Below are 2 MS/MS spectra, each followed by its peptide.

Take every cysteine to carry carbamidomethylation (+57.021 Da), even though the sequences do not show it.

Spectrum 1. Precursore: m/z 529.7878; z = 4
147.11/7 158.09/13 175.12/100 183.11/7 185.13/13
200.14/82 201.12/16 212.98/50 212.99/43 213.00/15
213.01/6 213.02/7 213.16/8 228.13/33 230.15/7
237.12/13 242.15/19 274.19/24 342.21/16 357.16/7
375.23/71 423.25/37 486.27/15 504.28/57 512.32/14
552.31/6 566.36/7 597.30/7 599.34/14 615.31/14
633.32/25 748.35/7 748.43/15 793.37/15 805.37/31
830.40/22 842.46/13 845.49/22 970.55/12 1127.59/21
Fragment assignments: 175.12 -> y1+; 274.19 -> y2+; 375.23 -> y3+; 504.28 -> y4+; 633.32 -> y5+; 748.35 -> y6+; 805.37 -> y7+; 597.30 -> y10++; 228.13 -> b2+; 566.36 -> b5+; 599.34 -> b10++; 158.09 -> y1-NH3+; 486.27 -> y4-H2O+; 615.31 -> y5-H2O+; 200.14 -> a2+; 183.11 -> internal-TV-H2O; 201.12 -> internal-TV; 357.16 -> internal-PMQ
Possible sequences: {"NLKPIKPMQFLGDEETVR picked at isotope +1": 0.90}
Measured neutral mass: 2115.122 Da (M+1 peak)

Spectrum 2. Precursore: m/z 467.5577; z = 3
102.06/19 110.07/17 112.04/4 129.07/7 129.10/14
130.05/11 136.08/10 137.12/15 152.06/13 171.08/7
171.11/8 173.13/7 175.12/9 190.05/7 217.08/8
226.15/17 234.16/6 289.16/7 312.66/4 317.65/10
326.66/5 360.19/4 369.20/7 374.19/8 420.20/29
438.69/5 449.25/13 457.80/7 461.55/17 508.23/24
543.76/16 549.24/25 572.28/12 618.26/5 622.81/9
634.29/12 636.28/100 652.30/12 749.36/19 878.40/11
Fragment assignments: 175.12 -> y1+; 289.16 -> y2+; 420.20 -> y3+; 549.24 -> y4+; 636.28 -> y5+; 749.36 -> y6+; 878.40 -> y7+; 508.23 -> y8++; 572.28 -> y9++; 622.81 -> y10++; 652.30 -> b5+; 326.66 -> b5++; 618.26 -> y5-H2O+; 634.29 -> b5-H2O+; 317.65 -> b5-H2O++; 374.19 -> b6-H2O++; 129.07 -> a1+; 461.55 -> prec-H2O+++; 217.08 -> internal-SE; 102.06 -> immonium E; 110.07 -> immonium H
Possible sequences: {"[+42.0106]-NTKHEISEMNR": 0.99}
Measured neutral mass: 1399.651 Da

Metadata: Sample from Homo sapiens. Peptides were produced with trypsin as the protease. Peptide fragmentation: HCD.